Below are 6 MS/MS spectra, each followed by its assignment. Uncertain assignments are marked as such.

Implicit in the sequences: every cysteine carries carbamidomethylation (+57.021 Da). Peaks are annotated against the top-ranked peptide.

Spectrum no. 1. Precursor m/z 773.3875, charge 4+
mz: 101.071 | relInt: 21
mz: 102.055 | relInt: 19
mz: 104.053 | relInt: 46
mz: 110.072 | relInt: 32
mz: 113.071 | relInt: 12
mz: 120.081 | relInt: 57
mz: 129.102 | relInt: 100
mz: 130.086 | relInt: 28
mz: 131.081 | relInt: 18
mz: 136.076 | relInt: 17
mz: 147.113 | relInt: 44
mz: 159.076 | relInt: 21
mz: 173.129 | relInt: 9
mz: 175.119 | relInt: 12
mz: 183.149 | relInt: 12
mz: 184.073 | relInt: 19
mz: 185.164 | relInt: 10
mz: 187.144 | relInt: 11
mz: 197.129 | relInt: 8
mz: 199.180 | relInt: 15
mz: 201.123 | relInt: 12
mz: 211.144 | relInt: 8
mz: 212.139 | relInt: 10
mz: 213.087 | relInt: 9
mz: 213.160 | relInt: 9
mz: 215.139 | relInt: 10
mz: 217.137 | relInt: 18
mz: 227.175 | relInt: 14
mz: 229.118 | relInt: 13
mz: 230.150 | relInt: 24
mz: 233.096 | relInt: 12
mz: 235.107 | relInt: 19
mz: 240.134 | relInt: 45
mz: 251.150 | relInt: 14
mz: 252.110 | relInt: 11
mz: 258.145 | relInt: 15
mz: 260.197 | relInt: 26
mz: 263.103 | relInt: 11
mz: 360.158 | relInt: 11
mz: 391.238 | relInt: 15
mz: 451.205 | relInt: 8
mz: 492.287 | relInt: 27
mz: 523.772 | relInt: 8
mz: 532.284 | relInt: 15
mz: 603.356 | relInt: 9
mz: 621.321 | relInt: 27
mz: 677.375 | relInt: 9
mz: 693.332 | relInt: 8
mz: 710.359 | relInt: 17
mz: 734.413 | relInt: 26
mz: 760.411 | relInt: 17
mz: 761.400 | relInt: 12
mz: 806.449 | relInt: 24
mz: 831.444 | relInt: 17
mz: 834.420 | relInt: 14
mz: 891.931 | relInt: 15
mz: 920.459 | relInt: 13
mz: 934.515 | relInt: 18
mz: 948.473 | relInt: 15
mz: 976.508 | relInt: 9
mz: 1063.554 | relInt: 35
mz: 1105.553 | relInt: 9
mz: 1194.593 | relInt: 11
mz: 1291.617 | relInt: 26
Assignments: y1 (147.113) | y2 (260.197) | y3 (391.238) | y4 (492.287) | y5 (621.321) | y6 (734.413) | y8 (976.508) | y9 (1105.553) | y11 (1291.617) | y12^2 (710.359) | y14^2 (834.420) | y15^2 (891.931) | y16^2 (948.473) | b2 (159.076) | b3 (258.145) | b8 (806.449) | b9 (934.515) | b10 (1063.554) | b10^2 (532.284) | b11 (1194.593) | y1-H2O (129.102) | y1-NH3 (130.086) | b3-H2O (240.134) | b6-H2O (603.356) | b10-NH3^2 (523.772) | a2 (131.081) | a3 (230.150) | internal TV-CO (173.129) | internal VL-CO (185.164) | internal LL-CO (199.180) | internal TV (201.123) | internal VL (213.160) | internal LL (227.175) | internal LD (229.118) | internal TM (233.096) | internal DF-CO (235.107) | internal LH (251.150) | internal HN (252.110) | internal DF (263.103) | internal MLD (360.158) | internal HNAQ (451.205) | immonium Q (101.071) | immonium E (102.055) | immonium M (104.053) | immonium H (110.072) | immonium F (120.081)
Possible sequences: {"GTVLLHNAQEMLDFTKGEENQLETMIK as its M+1 isotope": "99%"}
Mods: none
Monoisotopic mass: 3088.5209 Da
Explained intensity: 82%
Backbone bonds with an ion: 18 of 26
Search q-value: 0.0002

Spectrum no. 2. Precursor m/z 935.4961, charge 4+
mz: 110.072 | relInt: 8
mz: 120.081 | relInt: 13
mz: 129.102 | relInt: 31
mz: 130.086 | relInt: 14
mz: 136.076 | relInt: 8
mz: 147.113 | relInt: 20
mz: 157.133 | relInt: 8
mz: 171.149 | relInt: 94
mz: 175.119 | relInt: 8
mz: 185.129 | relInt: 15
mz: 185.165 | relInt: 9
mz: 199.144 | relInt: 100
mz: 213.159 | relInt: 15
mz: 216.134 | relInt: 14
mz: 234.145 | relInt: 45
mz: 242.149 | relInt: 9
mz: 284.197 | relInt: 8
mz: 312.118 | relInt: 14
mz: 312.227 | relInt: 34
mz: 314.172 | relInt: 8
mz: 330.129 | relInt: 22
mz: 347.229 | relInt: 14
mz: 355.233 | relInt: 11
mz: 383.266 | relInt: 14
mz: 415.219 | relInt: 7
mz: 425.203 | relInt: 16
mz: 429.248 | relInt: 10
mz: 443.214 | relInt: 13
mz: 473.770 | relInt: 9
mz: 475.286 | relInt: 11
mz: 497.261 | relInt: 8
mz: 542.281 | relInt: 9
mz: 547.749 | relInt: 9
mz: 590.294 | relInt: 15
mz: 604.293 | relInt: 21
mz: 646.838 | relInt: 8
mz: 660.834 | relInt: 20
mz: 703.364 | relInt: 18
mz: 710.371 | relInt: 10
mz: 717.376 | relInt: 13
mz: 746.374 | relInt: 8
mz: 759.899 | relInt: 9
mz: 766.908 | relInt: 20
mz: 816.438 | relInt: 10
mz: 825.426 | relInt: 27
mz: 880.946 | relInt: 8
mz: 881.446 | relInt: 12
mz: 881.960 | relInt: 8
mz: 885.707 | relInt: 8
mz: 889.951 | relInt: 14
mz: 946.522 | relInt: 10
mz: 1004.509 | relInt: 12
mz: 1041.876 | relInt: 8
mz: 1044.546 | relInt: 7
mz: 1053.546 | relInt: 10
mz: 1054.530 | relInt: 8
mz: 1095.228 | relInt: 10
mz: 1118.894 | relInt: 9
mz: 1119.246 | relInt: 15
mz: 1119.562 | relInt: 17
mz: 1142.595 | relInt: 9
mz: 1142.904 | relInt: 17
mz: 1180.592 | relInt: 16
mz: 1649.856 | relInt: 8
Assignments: y1 (147.113) | y2 (234.145) | y3 (347.229) | y5 (475.286) | y9 (946.522) | y9^2 (473.770) | y15 (1649.856) | y15^2 (825.426) | y16^2 (889.951) | y19^2 (1053.546) | y27^3 (1041.876) | y28^3 (1095.228) | y29^3 (1118.894) | y30^3 (1142.595) | b2 (199.144) | b3 (312.227) | b4 (383.266) | b12^2 (703.364) | b13^2 (759.899) | b14^2 (816.438) | b18^2 (1044.546) | y1-H2O (129.102) | y1-NH3 (130.086) | y2-H2O (216.134) | y12-NH3^2 (660.834) | y13-H2O^2 (717.376) | y16-H2O^2 (880.946) | y16-NH3^2 (881.446) | a2 (171.149) | internal LA-CO (157.133) | internal LA (185.129) | internal VL-CO (185.165) | internal VL (213.159) | internal LGA (242.149) | internal VLA (284.197) | internal VLAA (355.233) | immonium H (110.072) | immonium Y (136.076)
Possible sequences: {"VVLAACSWQRPHLIVLDEPTNYLDRDSLGALSK as its M+2 isotope": "90%"}
Mods: only the fixed ones
Monoisotopic mass: 3735.9407 Da
Explained intensity: 68%
Backbone bonds with an ion: 15 of 32
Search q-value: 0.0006

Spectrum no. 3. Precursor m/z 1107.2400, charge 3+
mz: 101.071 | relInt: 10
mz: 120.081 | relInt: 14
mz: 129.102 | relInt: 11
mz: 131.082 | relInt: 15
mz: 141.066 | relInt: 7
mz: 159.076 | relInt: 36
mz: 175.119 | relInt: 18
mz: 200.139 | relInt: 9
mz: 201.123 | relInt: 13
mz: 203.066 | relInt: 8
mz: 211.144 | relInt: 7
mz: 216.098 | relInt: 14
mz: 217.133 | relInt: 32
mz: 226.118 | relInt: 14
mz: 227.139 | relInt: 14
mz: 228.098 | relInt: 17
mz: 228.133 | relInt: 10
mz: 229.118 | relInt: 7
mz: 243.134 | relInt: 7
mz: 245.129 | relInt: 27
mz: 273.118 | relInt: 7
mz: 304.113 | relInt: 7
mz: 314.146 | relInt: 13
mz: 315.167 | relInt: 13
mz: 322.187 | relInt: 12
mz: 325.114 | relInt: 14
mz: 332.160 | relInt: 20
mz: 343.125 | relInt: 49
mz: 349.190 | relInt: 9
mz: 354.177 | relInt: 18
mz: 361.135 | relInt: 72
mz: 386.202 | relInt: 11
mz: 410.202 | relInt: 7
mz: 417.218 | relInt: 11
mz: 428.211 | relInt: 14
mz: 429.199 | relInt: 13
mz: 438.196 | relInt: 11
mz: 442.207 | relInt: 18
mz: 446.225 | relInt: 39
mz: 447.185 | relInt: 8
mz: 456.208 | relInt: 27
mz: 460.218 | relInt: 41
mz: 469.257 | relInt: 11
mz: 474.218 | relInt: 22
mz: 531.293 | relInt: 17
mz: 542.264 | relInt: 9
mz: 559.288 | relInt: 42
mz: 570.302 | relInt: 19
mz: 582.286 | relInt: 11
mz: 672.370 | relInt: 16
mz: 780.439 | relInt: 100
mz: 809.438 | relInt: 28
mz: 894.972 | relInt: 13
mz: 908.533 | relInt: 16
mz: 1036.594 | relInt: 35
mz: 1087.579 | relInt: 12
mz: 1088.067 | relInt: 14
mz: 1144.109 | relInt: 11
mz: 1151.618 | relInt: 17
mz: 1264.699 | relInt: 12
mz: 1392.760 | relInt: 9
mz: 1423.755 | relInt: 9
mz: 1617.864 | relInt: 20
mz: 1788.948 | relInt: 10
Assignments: y1 (175.119) | y2 (322.187) | y3 (469.257) | y4 (570.302) | y6 (780.439) | y7 (908.533) | y8 (1036.594) | y9 (1151.618) | y10 (1264.699) | y11 (1392.760) | y13 (1617.864) | y13^2 (809.438) | y15 (1788.948) | y15^2 (894.972) | y20^2 (1144.109) | b2 (159.076) | b4 (361.135) | b5 (474.218) | b2-H2O (141.066) | b3-H2O (228.098) | b4-H2O (343.125) | b5-H2O (456.208) | a2 (131.082) | a5 (446.225) | internal QV-CO (200.139) | internal IS (201.123) | internal SD (203.066) | internal IP (211.144) | internal SQ (216.098) | internal PF-CO (217.133) | internal PQ (226.118) | internal QV (228.133) | internal DI (229.118) | internal PF (245.129) | internal SAN (273.118) | internal TSD (304.113) | internal SQV (315.167) | internal PFS (332.160) | internal PQQ (354.177) | internal ISAN (386.202) | internal PFSQ (460.218) | internal PFSQV (559.288) | internal PQQLD (582.286) | internal PFSQVI (672.370) | immonium Q (101.071) | immonium F (120.081)
Possible sequences: {"GTSDIPFSQVISANIGNPQQLDQKPITFFR as its M+1 isotope": "65%", "GTSDIPFSQ[Deamidated]VISANIGNPQQLDQKPITFFR": "25%", "GTSDIPFSQVISAN[Deamidated]IGNPQQLDQKPITFFR": "10%"}
Deamidation and a 13C precursor both add about 1 Da.

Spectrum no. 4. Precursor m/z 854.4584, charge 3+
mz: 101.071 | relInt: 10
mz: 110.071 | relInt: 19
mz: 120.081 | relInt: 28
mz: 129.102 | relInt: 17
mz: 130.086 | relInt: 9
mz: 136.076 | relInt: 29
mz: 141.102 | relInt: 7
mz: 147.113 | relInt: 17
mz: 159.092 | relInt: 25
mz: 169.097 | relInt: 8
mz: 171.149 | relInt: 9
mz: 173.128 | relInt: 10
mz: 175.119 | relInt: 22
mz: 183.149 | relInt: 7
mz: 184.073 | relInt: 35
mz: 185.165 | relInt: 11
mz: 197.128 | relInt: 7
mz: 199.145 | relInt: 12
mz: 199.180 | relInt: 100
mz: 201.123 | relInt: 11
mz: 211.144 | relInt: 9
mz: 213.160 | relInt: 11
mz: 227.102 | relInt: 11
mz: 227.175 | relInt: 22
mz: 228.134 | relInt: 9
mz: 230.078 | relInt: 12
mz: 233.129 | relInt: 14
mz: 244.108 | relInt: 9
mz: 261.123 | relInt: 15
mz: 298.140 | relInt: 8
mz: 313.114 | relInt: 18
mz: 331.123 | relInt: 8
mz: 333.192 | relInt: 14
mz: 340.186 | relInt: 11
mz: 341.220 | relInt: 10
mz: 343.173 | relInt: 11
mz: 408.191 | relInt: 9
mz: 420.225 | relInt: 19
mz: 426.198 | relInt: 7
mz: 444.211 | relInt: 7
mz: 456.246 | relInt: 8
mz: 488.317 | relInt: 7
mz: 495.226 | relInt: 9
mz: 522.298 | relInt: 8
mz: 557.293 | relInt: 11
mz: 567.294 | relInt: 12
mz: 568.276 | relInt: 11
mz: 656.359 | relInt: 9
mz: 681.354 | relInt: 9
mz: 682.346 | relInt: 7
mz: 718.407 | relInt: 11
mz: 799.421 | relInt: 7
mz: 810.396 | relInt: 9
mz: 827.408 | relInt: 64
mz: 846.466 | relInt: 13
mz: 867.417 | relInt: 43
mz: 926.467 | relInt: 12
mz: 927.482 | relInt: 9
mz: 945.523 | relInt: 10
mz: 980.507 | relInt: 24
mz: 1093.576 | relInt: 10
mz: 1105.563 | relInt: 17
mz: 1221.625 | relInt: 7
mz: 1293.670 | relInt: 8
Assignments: y1 (175.119) | y4 (568.276) | y5 (681.354) | y6 (810.396) | y7 (867.417) | y8 (980.507) | y9 (1093.576) | y10 (1221.625) | b8 (799.421) | b7-H2O (682.346) | immonium Q (101.071) | immonium Y (136.076)
Possible sequences: {"SQTALQAVTPELVQLLGEIYTER as its M+2 isotope": "85%", "SQTALQAVTPELVQ[Deamidated]LLGEIYTER as its M+1 isotope": "5%"}
Deamidation and a 13C precursor both add about 1 Da.
Mods: none
Monoisotopic mass: 2558.3592 Da
Explained intensity: 20%
Backbone bonds with an ion: 9 of 22
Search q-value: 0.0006
Another precursor seems to contribute: VTDGALVVVDTVEGVCVQTETVLR/3 at m/z 853.78, with b2 (201.123) | y4 (488.317) | b6 (557.293) | b7 (656.359) | y6 (718.407) | y7 (846.466) | y9 (1105.563)

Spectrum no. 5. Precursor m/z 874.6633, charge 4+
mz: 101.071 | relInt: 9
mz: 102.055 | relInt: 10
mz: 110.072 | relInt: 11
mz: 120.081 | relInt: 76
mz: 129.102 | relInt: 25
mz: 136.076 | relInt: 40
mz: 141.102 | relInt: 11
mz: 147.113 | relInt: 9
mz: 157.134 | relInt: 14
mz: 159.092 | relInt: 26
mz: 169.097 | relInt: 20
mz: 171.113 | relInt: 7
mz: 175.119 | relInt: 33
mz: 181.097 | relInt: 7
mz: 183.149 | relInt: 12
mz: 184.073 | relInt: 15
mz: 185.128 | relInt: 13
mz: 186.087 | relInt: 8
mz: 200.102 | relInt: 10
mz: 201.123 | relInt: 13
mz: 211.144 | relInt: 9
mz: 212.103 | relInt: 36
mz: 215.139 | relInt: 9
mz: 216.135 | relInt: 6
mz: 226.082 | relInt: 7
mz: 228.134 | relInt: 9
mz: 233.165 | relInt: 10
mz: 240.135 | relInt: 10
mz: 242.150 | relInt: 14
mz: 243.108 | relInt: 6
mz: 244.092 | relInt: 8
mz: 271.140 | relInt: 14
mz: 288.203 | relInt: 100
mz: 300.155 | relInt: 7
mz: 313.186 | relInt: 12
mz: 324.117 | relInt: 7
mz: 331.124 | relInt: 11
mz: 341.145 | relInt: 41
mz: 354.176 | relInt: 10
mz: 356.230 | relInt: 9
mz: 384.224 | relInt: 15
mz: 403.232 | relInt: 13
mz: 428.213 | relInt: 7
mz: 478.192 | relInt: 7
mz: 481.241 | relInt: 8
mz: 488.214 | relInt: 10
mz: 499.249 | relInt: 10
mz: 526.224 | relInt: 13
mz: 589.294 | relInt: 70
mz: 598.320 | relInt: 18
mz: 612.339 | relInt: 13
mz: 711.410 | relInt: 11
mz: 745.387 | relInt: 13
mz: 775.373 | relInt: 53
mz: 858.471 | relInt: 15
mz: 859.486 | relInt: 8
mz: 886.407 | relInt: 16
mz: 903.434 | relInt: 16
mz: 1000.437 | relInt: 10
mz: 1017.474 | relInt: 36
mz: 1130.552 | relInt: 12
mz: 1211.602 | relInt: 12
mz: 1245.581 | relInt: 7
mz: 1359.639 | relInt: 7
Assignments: y1 (175.119) | y2 (288.203) | y3 (403.232) | y5 (589.294) | y6 (775.373) | y7 (903.434) | y8 (1017.474) | y9 (1130.552) | y10 (1245.581) | y11 (1359.639) | b2 (185.128) | b3 (242.150) | b4 (313.186) | b5 (384.224) | b7 (612.339) | b8 (711.410) | b9 (858.471) | y7-NH3 (886.407) | y8-NH3 (1000.437) | a2 (157.134) | a5 (356.230) | internal PA-CO (141.102) | internal PA (169.097) | internal AN (186.087) | internal AGA (200.102) | internal PN (212.103) | internal NE-H2O (226.082) | internal LN (228.134) | internal PAA (240.135) | internal NQ (243.108) | internal NE (244.092) | internal AGAA (271.140) | internal ALD (300.155) | internal TND (331.124) | internal PNE (341.145) | internal PAAN (354.176) | internal FTND (478.192) | internal FPNE (488.214) | internal PAANGD (526.224) | immonium Q (101.071) | immonium E (102.055) | immonium F (120.081) | immonium Y (136.076) | immonium W (159.092)
Possible sequences: {"IAGAALDVFPNEPAANGDYFTNDLNQWGEDLR as its M+2 isotope": "50%", "IAGAALDVFPNEPAAN[Deamidated]GDYFTNDLNQWGEDLR as its M+1 isotope": "40%", "IAGAALDVFPN[Deamidated]EPAANGDYFTNDLNQWGEDLR as its M+1 isotope": "10%"}
Deamidation and a 13C precursor both add about 1 Da.

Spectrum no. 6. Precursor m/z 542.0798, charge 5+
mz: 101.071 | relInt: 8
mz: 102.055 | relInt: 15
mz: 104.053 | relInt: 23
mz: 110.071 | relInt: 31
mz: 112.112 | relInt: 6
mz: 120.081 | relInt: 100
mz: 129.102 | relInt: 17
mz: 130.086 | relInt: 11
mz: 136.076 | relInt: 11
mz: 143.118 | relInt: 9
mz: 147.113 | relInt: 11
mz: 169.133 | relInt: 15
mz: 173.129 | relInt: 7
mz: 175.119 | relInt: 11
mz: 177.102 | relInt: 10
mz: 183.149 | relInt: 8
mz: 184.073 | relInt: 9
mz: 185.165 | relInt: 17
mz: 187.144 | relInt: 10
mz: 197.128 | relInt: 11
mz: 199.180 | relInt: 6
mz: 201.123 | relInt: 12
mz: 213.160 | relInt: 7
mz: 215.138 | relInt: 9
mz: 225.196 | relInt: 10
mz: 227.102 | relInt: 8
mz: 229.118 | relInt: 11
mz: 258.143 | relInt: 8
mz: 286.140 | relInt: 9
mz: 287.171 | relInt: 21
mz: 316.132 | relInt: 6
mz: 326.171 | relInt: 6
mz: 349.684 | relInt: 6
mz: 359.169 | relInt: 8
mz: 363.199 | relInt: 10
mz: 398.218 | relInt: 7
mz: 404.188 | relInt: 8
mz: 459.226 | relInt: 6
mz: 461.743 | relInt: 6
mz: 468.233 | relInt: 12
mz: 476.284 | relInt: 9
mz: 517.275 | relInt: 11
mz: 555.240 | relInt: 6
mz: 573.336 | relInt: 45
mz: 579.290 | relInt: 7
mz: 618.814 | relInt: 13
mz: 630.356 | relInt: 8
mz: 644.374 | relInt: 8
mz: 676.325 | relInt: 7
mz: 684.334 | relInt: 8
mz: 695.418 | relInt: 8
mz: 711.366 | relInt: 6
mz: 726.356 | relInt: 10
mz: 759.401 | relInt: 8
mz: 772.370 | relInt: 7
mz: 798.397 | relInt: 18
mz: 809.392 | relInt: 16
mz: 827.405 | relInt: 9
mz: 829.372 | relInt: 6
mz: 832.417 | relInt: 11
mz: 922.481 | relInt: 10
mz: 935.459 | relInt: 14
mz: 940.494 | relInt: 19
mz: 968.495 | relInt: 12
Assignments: y1 (147.113) | y6 (711.366) | y7 (798.397) | y8 (935.459) | y8^2 (468.233) | y11^2 (618.814) | y12^2 (684.334) | b2 (213.160) | b5 (579.290) | b6 (726.356) | b7 (827.405) | b8 (940.494) | y1-H2O (129.102) | y1-NH3 (130.086) | y2-NH3 (258.143) | y8-H2O^2 (459.226) | b7-H2O (809.392) | b8-H2O (922.481) | b8-H2O^2 (461.743) | a2 (185.165) | internal TV-CO (173.129) | internal TI-CO (187.144) | internal TI-H2O (197.128) | internal TV (201.123) | internal TI (215.138) | internal VE (229.118) | internal VEG (286.140) | immonium Q (101.071) | immonium E (102.055) | immonium M (104.053) | immonium H (110.071) | immonium F (120.081) | immonium Y (136.076)
Possible sequences: {"VIHDNFTIVEGLMTTVHSYTATQK as its M+1 isotope": "90%"}
Mods: none
Monoisotopic mass: 2704.3531 Da
Explained intensity: 61%
Backbone bonds with an ion: 11 of 23
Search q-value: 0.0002

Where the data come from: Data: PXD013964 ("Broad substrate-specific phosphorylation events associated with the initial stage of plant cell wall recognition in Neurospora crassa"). Origin (species): Neurospora crassa. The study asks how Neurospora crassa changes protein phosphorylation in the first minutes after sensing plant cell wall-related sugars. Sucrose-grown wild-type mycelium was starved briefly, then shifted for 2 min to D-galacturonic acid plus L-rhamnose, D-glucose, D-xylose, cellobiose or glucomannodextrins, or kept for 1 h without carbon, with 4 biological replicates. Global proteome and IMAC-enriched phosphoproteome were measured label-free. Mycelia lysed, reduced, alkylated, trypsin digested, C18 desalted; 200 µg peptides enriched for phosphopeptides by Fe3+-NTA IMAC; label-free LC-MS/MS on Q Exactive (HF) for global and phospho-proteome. Sample details: strain: FGSC 2489; genotype: wild type; medium: Vogel's salts, pre-grown on 2% sucrose; treatment: glucomannodextrins; dose: 2 mM; time: 2 minute. For digestion, trypsin was used.